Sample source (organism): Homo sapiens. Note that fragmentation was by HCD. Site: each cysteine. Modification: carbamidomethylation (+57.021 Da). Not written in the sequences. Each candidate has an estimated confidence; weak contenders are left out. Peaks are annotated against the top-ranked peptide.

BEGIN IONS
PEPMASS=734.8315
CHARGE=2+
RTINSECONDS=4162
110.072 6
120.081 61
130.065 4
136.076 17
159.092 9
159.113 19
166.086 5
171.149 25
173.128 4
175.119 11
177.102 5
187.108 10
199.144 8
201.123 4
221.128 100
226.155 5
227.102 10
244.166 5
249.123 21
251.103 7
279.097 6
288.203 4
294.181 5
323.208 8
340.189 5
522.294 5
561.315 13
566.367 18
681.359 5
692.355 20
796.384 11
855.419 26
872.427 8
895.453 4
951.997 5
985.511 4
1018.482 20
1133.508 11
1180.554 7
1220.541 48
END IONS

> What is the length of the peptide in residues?
It contains 11 residues.

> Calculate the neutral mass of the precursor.
The calculation (m/z − 1.00728) × 2 returns 1467.648 Da.

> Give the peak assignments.
175.119 (y1); 288.203 (y2); 561.315 (y4); 692.355 (y5); 855.419 (y6); 1018.482 (y7); 1133.508 (y8); 1220.541 (y9); 249.123 (b2); 221.128 (a2); 251.103 (int DY-CO); 279.097 (int DY); 120.081 (imm(F)); 136.076 (imm(Y)); 159.092 (imm(W))

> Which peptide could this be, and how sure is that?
{"TFSDYYMSWIR": "very strong"}